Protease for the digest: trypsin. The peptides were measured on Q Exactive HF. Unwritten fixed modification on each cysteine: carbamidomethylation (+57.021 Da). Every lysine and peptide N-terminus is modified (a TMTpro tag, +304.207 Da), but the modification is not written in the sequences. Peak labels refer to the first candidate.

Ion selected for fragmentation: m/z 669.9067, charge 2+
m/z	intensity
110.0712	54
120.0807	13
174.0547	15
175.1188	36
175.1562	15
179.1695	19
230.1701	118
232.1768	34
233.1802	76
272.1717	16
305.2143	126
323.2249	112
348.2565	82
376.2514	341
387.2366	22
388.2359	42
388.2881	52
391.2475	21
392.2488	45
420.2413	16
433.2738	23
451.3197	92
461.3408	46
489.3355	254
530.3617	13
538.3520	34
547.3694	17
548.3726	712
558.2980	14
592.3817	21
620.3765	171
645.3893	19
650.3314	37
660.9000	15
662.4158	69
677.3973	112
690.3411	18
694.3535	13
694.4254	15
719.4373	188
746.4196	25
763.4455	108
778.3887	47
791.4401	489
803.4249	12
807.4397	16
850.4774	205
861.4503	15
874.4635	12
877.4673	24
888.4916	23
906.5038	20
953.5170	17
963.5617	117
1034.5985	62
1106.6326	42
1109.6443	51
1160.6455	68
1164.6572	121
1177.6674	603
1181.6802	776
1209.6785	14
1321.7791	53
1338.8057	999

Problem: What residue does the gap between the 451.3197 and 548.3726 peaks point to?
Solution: The spacing comes out at 97.0529. That corresponds to proline (P), residue mass 97.0528.

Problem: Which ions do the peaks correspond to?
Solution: {"1338.81": "precursor", "548.37": "y2", "791.44": "b5", "376.25": "b1", "489.34": "b2", "850.48": "y5", "719.44": "y4", "620.38": "b3", "305.21": "whole tag", "963.56": "y6", "677.40": "b4", "763.45": "a5", "451.32": "y1", "348.26": "a1", "662.42": "y3", "461.34": "a2", "888.49": "b6", "592.38": "a3", "645.39": "y3-NH3", "660.90": "precursor-H2O++", "530.36": "y2-H2O"}

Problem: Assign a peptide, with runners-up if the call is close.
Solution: AIMGNPK
How sure: 0.99
Competing matches: nothing close

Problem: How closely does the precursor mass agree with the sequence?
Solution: Theory gives m/z 669.9066; the error is then +0.2 ppm.

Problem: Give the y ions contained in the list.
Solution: y1, y2, y3, y4, y5 and y6.